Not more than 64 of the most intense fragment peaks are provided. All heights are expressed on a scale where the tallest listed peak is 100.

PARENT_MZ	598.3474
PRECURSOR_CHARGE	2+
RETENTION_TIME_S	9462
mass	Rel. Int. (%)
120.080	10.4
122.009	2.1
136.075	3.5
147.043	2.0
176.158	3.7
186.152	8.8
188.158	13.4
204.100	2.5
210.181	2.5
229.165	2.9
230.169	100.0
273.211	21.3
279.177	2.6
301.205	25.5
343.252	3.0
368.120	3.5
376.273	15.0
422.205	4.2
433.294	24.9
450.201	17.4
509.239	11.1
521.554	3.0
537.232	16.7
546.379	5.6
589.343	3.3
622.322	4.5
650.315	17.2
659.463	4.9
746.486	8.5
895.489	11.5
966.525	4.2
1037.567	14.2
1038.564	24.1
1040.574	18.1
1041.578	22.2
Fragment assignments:
230.169 → tag ion
273.211 → a1
301.205 → b1
376.273 → y1
422.205 → a2
433.294 → y2
450.201 → b2
509.239 → a3
537.232 → b3
546.379 → y3
589.343 → parent-18^2
622.322 → a4
650.315 → b4
659.463 → y4
746.486 → y5
895.489 → y6
Candidate: (tmt)-AC(mmts)SLLGK(tmt)
Match probability: 98%
Precursor error: -5.7 ppm; Explained intensity: 67%; Cleavages seen: 6 of 6

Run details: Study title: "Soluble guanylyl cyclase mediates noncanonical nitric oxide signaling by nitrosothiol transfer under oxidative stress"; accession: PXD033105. Species in the dataset: Mus musculus and Rattus norvegicus. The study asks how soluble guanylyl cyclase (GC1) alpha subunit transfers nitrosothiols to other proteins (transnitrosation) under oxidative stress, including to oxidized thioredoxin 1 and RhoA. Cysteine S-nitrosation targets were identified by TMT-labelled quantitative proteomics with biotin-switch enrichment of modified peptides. Enzymatic digestion was performed using trypsin. Analysis was carried out on Q Exactive HF.